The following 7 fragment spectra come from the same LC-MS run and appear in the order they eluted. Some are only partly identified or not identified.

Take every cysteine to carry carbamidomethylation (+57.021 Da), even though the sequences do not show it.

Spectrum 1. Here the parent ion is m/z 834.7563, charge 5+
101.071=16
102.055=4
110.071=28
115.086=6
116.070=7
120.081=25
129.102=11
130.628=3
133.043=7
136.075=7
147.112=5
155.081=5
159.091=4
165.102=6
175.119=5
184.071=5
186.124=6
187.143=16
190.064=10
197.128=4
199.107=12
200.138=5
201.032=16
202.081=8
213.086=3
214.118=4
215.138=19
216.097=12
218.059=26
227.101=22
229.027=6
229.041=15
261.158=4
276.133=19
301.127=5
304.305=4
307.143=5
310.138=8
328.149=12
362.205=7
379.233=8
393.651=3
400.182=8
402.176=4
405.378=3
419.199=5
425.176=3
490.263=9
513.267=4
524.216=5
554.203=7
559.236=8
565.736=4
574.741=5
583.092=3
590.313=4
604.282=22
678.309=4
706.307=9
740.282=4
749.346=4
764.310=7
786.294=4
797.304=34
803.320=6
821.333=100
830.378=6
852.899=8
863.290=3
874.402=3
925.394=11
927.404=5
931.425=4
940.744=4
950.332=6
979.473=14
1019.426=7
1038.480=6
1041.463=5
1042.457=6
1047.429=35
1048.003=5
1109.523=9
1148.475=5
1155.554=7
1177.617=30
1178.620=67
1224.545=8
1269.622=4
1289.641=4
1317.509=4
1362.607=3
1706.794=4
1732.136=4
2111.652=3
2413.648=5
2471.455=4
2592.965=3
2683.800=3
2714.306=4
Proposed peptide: GCGQRFDPETNSDDACTYHPGVPVFHDALKGWSCCK with an M+1 precursor
Posterior probability: 80%
Other candidates: GCGQRFDPETN(+0.98)SDDACTYHPGVPVFHDALKGWSCCK (prob. 15%)
Protein match: Cysteine and histidine-rich domain-containing protein 1 (CHORDC1, Q9UHD1)
Ion assignments (first sequence): b7 = 821.333, b9 = 1047.429, y6 = 797.304, immonium H = 110.071, b2 = 218.059, immonium F = 120.081, int(PE) = 227.101, immonium Q = 101.071, y17++ = 979.473, int(PE-CO) = 199.107, int(PET) = 328.149, int(TN) = 216.097, y7 = 925.394, y1-H2O = 129.102, a2 = 190.064, b6 = 706.307, y9 = 1109.523, b5 = 559.236, int(PET-H2O) = 310.138, y14++ = 852.899, y10 = 1224.545, int(NS) = 202.081, y4 = 554.203, immonium Y = 136.075, immonium C(cam) = 133.043, a9 = 1019.426, y8 = 1038.480, int(KG) = 186.124, b7-H2O = 803.320, int(NS-H2O) = 184.071, b10 = 1148.475, y1 = 147.112, int(RFD) = 419.199, int(YH) = 301.127, y27+++ = 1041.463, int(PG) = 155.081, b10++ = 574.741, b9++ = 524.216, y2 = 307.143, y18++ = 1048.003, y5 = 740.282, y24+++ = 940.744, int(VP) = 197.128, immonium E = 102.055, a6 = 678.309, immonium W = 159.091, b10-H2O++ = 565.736, int(TYH) = 402.176, int(DP) = 213.086

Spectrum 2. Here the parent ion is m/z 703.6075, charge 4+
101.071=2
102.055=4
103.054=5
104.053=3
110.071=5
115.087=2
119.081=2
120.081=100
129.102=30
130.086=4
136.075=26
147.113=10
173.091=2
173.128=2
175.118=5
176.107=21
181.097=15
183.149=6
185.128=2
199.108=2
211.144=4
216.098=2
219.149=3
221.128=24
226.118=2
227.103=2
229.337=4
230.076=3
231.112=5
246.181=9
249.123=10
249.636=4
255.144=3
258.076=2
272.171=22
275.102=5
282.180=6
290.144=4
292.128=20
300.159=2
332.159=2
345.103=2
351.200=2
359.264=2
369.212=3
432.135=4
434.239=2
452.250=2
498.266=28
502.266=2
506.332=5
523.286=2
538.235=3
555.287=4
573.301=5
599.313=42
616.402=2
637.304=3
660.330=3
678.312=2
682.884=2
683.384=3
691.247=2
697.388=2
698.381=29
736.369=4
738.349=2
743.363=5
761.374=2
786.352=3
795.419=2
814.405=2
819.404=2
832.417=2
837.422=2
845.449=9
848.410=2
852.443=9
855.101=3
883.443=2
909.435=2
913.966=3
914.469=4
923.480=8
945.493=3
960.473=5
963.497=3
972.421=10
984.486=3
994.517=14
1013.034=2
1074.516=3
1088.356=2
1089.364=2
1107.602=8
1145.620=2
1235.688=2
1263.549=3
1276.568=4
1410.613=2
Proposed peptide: FTTNANHVVFNGDGTKIAAGSSDFLVK with an M+1 precursor
Posterior probability: 95%
Protein match: WD repeat and HMG-box DNA-binding protein 1 (WDHD1, O75717)
Ion assignments: immonium F = 120.081, y1-H2O = 129.102, a2 = 221.128, y10 = 994.517, b2 = 249.123, y1 = 147.113, y8 = 852.443, y2 = 246.181, y9 = 923.480, y11 = 1107.602, immonium H = 110.071, y4 = 506.332, b2-H2O = 231.112, y18++ M+1 = 914.469, y1-NH3 = 130.086, b7 = 786.352, b9 = 984.486, y18++ = 913.966, int(GDG) = 230.076, y19++ = 963.497, y3 = 359.264, int(AGS) = 216.098, b3-H2O = 332.159, y7 = 795.419, y14++ = 697.388, y20++ = 1013.034, y12 = 1235.688

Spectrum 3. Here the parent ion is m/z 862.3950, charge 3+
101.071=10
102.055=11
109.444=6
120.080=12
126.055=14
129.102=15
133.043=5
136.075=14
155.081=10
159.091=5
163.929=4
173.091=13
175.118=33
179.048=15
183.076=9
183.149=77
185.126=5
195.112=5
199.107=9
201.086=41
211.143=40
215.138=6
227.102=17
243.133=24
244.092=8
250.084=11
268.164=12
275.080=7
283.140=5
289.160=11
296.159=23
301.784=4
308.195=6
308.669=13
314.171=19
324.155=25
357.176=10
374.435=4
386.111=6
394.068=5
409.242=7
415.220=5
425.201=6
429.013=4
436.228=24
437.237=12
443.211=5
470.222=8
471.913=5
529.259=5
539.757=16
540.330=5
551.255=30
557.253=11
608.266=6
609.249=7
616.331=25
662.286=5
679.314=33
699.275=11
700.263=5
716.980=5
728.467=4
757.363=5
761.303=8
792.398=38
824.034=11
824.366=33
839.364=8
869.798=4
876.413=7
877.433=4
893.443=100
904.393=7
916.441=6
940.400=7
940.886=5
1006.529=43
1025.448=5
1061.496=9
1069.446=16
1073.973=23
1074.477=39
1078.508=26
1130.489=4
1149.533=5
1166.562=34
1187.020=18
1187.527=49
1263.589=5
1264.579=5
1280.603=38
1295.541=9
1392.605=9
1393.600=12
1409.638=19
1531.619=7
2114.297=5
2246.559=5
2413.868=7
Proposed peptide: LPPEPGLSDSYSFDYPSDMGPRR with an M+2 precursor
Posterior probability: 90%
Protein match: Isoform 2 of Ribonucleoprotein PTB-binding 1 (RAVER1, Q8IY67-2)
Ion assignments: a2 = 183.149, y21++ M+1 = 1187.527, b2 = 211.143, y19++ M+1 = 1074.477, y22+++ M+1 = 824.366, y1 = 175.118, y9 = 1078.508, y5 = 616.331, int(PPE) = 324.155, y19++ = 1073.973, y21++ = 1187.020, y9++ = 539.757, immonium Y = 136.075, y5++ = 308.669, int(PGL) = 268.164, b4 = 437.237, immonium F = 120.080, int(PGLSDS) = 557.253, immonium E = 102.055, y22+++ = 824.034, y6-H2O++ = 357.176, int(PGLSD) = 470.222, y14++ = 839.364, a4 = 409.242, y16++ = 940.400, b3 = 308.195, y18++ = 1025.448, y11-NH3++ = 662.286

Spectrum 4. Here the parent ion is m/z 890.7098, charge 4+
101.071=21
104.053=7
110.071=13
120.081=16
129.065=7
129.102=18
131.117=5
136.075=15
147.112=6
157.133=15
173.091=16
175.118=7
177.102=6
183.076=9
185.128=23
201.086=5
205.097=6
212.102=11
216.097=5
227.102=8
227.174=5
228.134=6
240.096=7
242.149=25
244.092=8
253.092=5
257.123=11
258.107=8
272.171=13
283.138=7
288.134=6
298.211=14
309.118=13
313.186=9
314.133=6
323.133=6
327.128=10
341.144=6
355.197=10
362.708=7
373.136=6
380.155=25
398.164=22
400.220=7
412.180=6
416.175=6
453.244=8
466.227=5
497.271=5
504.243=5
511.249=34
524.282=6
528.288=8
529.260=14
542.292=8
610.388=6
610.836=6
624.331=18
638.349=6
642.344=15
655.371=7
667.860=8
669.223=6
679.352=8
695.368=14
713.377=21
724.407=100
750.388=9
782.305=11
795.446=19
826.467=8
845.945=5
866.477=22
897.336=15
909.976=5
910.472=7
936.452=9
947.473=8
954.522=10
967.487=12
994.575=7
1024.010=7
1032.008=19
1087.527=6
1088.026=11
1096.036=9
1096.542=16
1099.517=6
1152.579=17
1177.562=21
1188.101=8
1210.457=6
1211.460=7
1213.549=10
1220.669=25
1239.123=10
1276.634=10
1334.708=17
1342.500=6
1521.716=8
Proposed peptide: EAGSALLALQQTALQEDQENINPEKAAPVQQPR with an M+2 precursor
Posterior probability: 95%
Protein match: Cyclin-A2 (CCNA2, P20248)
Ion assignments: y6 = 724.407, b6-H2O = 511.249, y11 = 1220.669, int(LQ) = 242.149, int(AL) = 185.128, b5-H2O = 398.164, y8 = 866.477, b8 = 713.377, immonium Q = 101.071, y18++ = 1032.008, y7 = 795.446, b7-H2O = 624.331, y12 = 1334.708, y20++ = 1152.579, y19++ M+1 = 1096.542, a2 = 173.091, b7 = 642.344, int(AL-CO) = 157.133, int(ALL) = 298.211, b6 = 529.260, b8-H2O = 695.368, y2 = 272.171, y17++ = 967.487, int(QQ) = 257.123, int(NP) = 212.102, y19-NH3++ M+1 = 1088.026, int(PEK) = 355.197, b10 = 954.522, b4-H2O = 327.128, b2-H2O = 183.076, int(ALQ) = 313.186, y19++ = 1096.036, int(PVQQ) = 453.244, int(DQ) = 244.092, b3 = 258.107, y4 = 528.288, y21++ = 1188.101, int(PE) = 227.102, b9 = 826.467, y12++ = 667.860, int(EKAA) = 400.220, b3-H2O = 240.096, y9 = 994.575, int(AG) = 129.065, y6++ = 362.708, y1 = 175.118, y16++ M+1 = 910.472, int(NPE-H2O) = 323.133, y19-NH3++ = 1087.527, y11++ = 610.836, b5 = 416.175, int(QED) = 373.136, int(NI) = 228.134, int(NPE) = 341.144, int(AGS) = 216.097, int(PEKAA) = 497.271, y15++ = 845.945, b2 = 201.086, y16++ = 909.976, int(LL) = 227.174

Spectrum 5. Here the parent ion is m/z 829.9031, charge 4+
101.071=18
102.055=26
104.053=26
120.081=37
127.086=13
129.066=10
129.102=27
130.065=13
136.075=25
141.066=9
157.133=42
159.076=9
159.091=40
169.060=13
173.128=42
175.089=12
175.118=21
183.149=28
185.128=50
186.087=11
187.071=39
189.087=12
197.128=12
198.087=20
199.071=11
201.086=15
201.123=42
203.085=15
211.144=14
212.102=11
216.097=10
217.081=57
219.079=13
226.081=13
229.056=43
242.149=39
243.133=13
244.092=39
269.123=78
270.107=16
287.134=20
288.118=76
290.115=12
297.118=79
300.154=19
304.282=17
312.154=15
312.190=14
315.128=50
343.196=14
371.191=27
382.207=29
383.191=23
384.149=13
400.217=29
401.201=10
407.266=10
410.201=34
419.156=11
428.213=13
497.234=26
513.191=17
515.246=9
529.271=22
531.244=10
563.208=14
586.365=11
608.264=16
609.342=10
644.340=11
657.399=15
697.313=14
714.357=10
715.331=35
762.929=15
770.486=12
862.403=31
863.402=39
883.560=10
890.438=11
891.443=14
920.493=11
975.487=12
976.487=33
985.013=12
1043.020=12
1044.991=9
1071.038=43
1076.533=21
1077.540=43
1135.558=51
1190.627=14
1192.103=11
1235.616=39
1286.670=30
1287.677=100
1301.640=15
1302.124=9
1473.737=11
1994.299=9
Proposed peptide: EGGALSEAMSLEGDEWELSKENVQPLRQGR with an M+1 precursor
Posterior probability: 99%
Protein match: Mitotic checkpoint serine/threonine-protein kinase BUB1 beta (BUB1B, O60566)
Ion assignments: b4-H2O = 297.118, int(SEA) = 288.118, y19++ = 1135.558, b4 = 315.128, y18++ = 1071.038, immonium W = 159.091, int(GAL) = 242.149, y21++ = 1235.616, b3 = 244.092, b2 = 187.071, b8 = 715.331, b5-H2O = 410.201, a5 = 400.217, b6-H2O = 497.234, immonium M = 104.053, a1 = 102.055, y1 = 175.118, a4 = 287.134, int(LEG) = 300.154, immonium Q = 101.071, int(SEA-H2O) = 270.107, y13++ = 762.929, b8-H2O = 697.313, y23+++ = 891.443, b5 = 428.213, b3-H2O = 226.081, b2-H2O = 169.060, int(AMS) = 290.115, y16++ = 985.013, y20++ = 1192.103, int(GGA) = 186.087, y15++ = 920.493, int(SEAM) = 419.156, y18+++ = 714.357, a3 = 216.097, int(ALSE) = 401.201, a2 = 159.076, b6 = 515.246

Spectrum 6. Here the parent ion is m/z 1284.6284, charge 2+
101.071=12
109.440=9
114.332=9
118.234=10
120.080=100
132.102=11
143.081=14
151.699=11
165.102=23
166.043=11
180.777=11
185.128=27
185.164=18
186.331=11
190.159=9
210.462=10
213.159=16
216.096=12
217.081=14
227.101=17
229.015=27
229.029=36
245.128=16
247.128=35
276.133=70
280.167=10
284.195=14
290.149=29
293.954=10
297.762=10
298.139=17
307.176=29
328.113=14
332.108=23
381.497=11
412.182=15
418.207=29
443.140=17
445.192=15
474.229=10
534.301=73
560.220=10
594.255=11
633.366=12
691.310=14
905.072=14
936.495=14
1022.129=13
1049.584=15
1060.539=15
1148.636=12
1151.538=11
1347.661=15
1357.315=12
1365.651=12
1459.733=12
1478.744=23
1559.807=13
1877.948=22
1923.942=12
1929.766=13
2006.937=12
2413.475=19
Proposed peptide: AAFQPEAN(+0.98)PSHLTLNTALVESEDL
Posterior probability: 55%
Other candidates: AAFQPEANPSHLTLNTALVESEDL with an M+1 precursor (prob. 5%); AAFQ(+0.98)PEANPSHLTLNTALVESEDL (prob. 5%)
Ion assignments (first sequence): immonium F = 120.080, y2 = 247.128, b4 = 418.207, b3 = 290.149, int(SED) = 332.108, b14 = 1478.744, b18 = 1877.948, int(PEA) = 298.139, y4-H2O = 445.192, b2 = 143.081, int(ALV) = 284.195, y6 = 691.310, b13 = 1365.651, immonium Q = 101.071, y1 = 132.102

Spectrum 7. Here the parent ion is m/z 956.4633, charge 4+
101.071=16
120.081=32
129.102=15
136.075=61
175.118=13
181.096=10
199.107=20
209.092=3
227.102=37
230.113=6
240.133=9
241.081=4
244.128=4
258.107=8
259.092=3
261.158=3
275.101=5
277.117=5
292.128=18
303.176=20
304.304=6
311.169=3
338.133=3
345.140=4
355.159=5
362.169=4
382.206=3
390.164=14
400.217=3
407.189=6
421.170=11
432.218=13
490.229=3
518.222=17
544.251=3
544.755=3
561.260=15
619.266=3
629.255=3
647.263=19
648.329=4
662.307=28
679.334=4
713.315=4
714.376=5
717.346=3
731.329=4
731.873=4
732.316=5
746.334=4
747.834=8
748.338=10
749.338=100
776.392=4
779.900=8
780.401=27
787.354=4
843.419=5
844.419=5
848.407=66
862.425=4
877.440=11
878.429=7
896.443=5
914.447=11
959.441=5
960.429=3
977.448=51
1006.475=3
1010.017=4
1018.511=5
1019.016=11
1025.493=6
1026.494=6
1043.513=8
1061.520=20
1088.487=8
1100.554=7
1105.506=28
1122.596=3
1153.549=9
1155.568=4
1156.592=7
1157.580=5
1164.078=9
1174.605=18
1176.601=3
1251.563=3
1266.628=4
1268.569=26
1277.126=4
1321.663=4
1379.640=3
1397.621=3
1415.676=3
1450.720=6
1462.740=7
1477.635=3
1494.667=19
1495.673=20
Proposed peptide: EKAANSLEAFIFETQDKLYQPEYQEVSTEEQR with an M+2 precursor
Posterior probability: 99%
Protein match: Hypoxia up-regulated protein 1 (HYOU1, Q9Y4L1)
Ion assignments: y6 = 749.338, y7 = 848.407, immonium Y = 136.075, y8 = 977.448, int(PE) = 227.102, immonium F = 120.081, y5 = 662.307, y9 = 1105.506, y10 = 1268.569, y12 M+1 = 1495.673, b10 = 1061.520, int(PE-CO) = 199.107, y2 = 303.176, y12 = 1494.667, int(PEYQE) = 647.263, b11 = 1174.605, int(YQ) = 292.128, int(YQPE) = 518.222, immonium Q = 101.071, y4 = 561.260, int(PEY) = 390.164, y1 = 175.118, y3 = 432.218, b9 = 914.447, b18++ M+1 = 1019.016, int(EYQ) = 421.170, y12++ M+1 = 748.338, b2-H2O = 240.133, b20++ = 1164.078, int(QE) = 258.107, y12++ = 747.834, y9-NH3 = 1088.487, b10-H2O = 1043.513, b11-H2O = 1156.592, b13 = 1450.720, int(TQ) = 230.113, int(FE) = 277.117, b8 M+1 = 844.419, y8-H2O = 959.441, b8 = 843.419, y6-NH3 = 732.316, int(QPE) = 355.159, b7 = 714.376, b18++ = 1018.511, b9-H2O = 896.443, b11-NH3 = 1157.580, y6-H2O = 731.329, b12 = 1321.663, int(EE-H2O) = 241.081, b22++ = 1277.126, b20-NH3++ = 1155.568, int(PEYQEV) = 746.334, int(TQD) = 345.140, int(DK) = 244.128, y11 = 1397.621, b4-H2O = 382.206, y9-H2O++ M+1 = 544.755, int(EE) = 259.092, y12-NH3 = 1477.635, y8-NH3 = 960.429, b13-NH3++ = 717.346, int(PE-H2O) = 209.092, y9-H2O++ = 544.251, b3-H2O = 311.169, b4 = 400.217, int(FI) = 261.158

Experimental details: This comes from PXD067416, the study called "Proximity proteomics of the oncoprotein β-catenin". The sample derives from Homo sapiens. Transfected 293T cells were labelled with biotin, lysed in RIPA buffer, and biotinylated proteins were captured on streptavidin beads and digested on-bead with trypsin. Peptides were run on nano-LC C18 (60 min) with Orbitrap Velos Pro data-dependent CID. Conditions of this sample: strain: HEK293T; material: cells, streptavidin pull-down of biotinylated proteins; treatment: biotin; dose: 500 µM biotin; time: 3 h biotin labelling; medium: DMEM with 10% fetal bovine serum. The peptides come from proteins digested with trypsin. Instrument: LTQ Orbitrap Velos, HCD.